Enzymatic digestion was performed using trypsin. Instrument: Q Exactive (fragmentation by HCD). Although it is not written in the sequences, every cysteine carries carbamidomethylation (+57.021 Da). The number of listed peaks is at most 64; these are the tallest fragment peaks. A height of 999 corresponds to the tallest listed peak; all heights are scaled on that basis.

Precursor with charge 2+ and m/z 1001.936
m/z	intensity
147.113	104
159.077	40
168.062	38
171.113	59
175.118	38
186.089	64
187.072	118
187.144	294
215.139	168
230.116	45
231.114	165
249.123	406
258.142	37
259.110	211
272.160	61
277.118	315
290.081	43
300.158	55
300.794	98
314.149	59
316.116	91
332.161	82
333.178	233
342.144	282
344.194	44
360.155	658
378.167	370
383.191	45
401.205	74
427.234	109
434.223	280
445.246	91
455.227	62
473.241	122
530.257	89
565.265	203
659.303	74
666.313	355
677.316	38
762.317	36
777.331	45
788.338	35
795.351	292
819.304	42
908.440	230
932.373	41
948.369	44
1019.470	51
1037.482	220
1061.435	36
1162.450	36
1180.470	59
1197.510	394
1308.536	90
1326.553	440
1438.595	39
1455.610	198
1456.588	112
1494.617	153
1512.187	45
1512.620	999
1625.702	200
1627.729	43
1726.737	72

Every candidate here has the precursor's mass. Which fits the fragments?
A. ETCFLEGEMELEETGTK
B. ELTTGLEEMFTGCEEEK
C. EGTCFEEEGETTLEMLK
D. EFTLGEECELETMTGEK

Which one? D, EFTLGEECELETMTGEK.

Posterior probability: 0.99
Assigned peaks:
y1: 147.113
y3: 333.178
y4: 434.223
y5: 565.265
y6: 666.313
y7: 795.351
y8: 908.440
y9: 1037.482
y10: 1197.510
y11: 1326.553
y12: 1455.610
y13: 1512.620
y14: 1625.702
y15: 1726.737
b2: 277.118
b3: 378.167
b6: 677.316
b12: 1438.595
y2-H2O: 258.142
y9-H2O: 1019.470
y11-H2O: 1308.536
y13-H2O: 1494.617
b2-H2O: 259.110
b3-H2O: 360.155
b4-H2O: 473.241
b5-H2O: 530.257
b6-H2O: 659.303
b7-H2O: 788.338
b8-H2O: 948.369
a2: 249.123
int(TG): 159.077
int(LG): 171.113
int(GE): 187.072
int(TL-CO): 187.144
int(TL): 215.139
int(TLG): 272.160
int(EC): 290.081
int(LGE): 300.158
int(GEE): 316.116
int(TLGE): 401.205